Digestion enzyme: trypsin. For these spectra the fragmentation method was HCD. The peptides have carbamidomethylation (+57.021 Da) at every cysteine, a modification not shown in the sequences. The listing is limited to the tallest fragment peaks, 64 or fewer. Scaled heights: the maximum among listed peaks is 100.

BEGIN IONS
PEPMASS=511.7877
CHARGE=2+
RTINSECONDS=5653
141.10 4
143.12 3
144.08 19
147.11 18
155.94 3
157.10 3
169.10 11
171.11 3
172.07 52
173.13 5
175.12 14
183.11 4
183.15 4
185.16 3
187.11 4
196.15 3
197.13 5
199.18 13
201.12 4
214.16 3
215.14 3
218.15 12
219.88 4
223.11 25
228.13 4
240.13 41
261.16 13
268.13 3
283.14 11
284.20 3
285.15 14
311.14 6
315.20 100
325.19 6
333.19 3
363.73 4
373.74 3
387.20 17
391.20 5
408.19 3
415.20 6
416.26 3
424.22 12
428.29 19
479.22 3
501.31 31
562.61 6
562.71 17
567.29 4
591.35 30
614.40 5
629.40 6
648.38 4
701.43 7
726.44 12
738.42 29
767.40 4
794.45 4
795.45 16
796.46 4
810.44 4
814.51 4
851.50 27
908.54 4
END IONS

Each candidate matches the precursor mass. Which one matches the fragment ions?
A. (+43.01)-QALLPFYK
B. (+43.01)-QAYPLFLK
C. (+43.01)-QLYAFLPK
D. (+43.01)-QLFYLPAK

D, which is (+43.01)-QLFYLPAK. Matched fragment ions of the b and y series: 3 for A, 3 for B, 5 for C and 9 for D.

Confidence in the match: almost certain, 99%
Fragment ions:
y(3)+ 315.20
b(1)+ 172.07
y(5)+ 591.35
y(6)+ 738.42
y(7)+ 851.50
a(1)+ 144.08
y(4)+ 428.29
y(1)+ 147.11
b(2)+ 285.15
int. LF 261.16
int. LFY 424.22
y(2)+ 218.15
int. PA 169.10
int. FY 311.14
b(3)-NH3+ 415.20
y(2)-NH3+ 201.12
int. PA-CO 141.10
b(2)-NH3+ 268.13